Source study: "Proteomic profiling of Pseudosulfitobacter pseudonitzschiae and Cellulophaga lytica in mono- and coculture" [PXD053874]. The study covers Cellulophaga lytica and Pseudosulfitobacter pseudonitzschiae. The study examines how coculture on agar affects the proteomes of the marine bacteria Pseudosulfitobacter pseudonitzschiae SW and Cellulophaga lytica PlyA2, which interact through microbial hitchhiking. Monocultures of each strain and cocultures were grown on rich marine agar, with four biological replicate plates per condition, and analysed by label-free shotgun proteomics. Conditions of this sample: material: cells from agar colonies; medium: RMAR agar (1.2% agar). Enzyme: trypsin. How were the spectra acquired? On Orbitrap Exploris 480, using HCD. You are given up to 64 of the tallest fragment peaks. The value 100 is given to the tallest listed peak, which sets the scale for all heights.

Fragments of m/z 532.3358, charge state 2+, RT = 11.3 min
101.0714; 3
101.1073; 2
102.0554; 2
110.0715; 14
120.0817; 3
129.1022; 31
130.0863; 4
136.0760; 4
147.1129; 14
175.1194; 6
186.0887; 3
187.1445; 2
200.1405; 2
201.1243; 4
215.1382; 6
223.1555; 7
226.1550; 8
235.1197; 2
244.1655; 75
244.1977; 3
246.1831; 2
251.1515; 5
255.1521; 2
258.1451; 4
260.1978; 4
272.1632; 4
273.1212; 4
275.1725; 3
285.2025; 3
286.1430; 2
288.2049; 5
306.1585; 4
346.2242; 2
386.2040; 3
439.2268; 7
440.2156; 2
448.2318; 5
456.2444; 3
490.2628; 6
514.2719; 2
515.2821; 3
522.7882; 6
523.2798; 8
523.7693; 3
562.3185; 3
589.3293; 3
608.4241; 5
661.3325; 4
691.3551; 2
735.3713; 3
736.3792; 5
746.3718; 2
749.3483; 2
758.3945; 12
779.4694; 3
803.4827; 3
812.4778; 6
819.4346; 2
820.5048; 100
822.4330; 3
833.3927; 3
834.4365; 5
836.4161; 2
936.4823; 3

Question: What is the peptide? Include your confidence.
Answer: KRPLLPDPK
Probability: 0.99
Other possibilities: n/a

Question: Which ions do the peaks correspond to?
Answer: 147.1129 is y1; 244.1655 is y2; 456.2444 is y4; 779.4694 is y7; 285.2025 is b2; 608.4241 is b5; 820.5048 is b7; 129.1022 is y1-18; 130.0863 is y1-17; 226.1550 is y2-18; 803.4827 is b7-17; 101.1073 is a1

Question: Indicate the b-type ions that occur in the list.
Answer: b2, b5 and b7.